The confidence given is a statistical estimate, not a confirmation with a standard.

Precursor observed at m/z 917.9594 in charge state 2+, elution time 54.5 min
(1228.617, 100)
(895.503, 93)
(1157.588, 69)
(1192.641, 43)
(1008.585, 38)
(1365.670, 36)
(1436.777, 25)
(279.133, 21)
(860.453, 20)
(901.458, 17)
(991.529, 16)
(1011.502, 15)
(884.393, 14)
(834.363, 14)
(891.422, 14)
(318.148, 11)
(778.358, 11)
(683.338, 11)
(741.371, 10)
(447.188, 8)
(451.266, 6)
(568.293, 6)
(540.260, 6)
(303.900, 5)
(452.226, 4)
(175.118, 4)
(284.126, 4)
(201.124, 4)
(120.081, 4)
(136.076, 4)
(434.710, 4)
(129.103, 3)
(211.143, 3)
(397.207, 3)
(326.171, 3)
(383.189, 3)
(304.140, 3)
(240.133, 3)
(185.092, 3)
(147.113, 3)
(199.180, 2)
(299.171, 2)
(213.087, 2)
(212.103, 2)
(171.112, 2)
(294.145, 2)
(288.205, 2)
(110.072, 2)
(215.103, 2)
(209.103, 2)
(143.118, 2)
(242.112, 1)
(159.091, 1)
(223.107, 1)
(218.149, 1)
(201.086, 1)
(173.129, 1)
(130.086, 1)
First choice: DPSGLHAFDFPLSYLR
P(correct): 99%
Mods: none; Elemental formula: C86H123N21O24; Calculated mass: 1833.9050 Da; Explained intensity: 53%; Bond coverage: 9 of 15; Observed mass: 1833.904 Da
Identified fragments:
  110.07 immonium H
  120.08 immonium F
  136.08 immonium Y
  143.12 internal GL-CO
  171.11 internal GL
  173.13 internal LS-CO
  175.12 y1
  185.09 a2
  201.12 internal LS
  209.10 internal HA
  211.14 internal PL
  213.09 b2
  242.11 internal PSG
  288.21 y2
  451.27 y3
  683.34 y11 2+
  860.45 y15 2+
  895.50 y7
  1157.59 y9
  1228.62 y10
  1365.67 y11

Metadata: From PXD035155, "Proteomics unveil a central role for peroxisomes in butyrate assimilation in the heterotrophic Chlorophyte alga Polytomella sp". The sample derives from Polytomella sp. SAG 198.80. Sample conditions: strain: SAG 198.80; material: cells; medium: HAP medium with acetate (1 gC/L); time: exponential growth phase. The protease here was trypsin. The instrument in this experiment was Q Exactive HF.